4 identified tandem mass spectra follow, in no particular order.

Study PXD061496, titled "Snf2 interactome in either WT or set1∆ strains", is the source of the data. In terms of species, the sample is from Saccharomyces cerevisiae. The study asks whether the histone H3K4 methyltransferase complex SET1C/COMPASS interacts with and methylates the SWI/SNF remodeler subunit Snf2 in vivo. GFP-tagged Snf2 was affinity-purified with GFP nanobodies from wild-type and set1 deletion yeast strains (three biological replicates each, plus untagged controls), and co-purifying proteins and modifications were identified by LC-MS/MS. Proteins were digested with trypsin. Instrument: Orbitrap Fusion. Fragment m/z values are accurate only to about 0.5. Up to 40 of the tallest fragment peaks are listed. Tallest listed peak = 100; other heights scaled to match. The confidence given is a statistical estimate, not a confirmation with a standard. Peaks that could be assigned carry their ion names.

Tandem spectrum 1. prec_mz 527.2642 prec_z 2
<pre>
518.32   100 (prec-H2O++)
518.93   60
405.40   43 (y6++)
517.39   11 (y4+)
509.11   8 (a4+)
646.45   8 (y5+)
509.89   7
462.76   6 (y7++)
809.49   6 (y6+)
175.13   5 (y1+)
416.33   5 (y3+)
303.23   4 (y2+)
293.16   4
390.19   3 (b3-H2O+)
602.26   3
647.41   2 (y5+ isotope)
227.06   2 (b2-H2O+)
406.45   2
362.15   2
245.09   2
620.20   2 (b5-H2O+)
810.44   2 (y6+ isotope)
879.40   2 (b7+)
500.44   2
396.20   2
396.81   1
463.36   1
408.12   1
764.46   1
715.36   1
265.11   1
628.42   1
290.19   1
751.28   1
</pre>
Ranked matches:
1. EDYETLKR, 99%

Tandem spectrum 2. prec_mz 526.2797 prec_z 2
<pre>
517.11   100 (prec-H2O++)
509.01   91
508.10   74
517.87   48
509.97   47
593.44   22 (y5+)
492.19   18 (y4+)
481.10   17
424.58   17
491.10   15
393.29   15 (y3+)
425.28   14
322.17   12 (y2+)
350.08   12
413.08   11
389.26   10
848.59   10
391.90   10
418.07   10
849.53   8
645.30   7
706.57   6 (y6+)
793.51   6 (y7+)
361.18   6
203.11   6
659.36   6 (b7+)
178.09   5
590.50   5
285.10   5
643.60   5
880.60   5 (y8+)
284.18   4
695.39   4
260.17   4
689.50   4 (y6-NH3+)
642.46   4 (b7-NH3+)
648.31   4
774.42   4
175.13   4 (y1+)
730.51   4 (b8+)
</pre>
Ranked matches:
1. GNSSLTVAFR, 99%

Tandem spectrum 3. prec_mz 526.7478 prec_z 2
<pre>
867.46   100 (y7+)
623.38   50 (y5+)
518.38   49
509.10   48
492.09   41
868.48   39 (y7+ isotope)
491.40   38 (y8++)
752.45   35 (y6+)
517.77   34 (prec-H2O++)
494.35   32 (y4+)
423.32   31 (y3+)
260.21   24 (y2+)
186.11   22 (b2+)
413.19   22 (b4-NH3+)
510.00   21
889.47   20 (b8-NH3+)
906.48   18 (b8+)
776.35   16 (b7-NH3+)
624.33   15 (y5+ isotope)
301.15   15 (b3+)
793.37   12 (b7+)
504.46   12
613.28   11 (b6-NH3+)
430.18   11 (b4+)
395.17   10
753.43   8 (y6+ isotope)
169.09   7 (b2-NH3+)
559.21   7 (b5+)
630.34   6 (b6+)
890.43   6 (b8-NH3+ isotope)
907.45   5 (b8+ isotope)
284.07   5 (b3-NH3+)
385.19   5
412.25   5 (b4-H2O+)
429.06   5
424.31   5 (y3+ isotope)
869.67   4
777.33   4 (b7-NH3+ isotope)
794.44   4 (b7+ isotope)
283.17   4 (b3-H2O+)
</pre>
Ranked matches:
1. ANDEEAYIK, 99%

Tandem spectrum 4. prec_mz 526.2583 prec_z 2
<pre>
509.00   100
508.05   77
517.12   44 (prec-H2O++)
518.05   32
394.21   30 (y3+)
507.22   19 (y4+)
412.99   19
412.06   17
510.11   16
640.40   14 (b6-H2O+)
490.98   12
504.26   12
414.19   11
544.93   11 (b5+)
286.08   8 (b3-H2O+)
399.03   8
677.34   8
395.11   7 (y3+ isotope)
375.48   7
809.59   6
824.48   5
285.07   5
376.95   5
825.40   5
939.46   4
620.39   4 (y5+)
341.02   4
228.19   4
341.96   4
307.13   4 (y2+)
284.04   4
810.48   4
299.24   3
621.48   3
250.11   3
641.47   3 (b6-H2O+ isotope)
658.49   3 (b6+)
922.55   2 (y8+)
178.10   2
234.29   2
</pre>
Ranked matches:
1. ESSQLLSC[+57.0215]K, 99%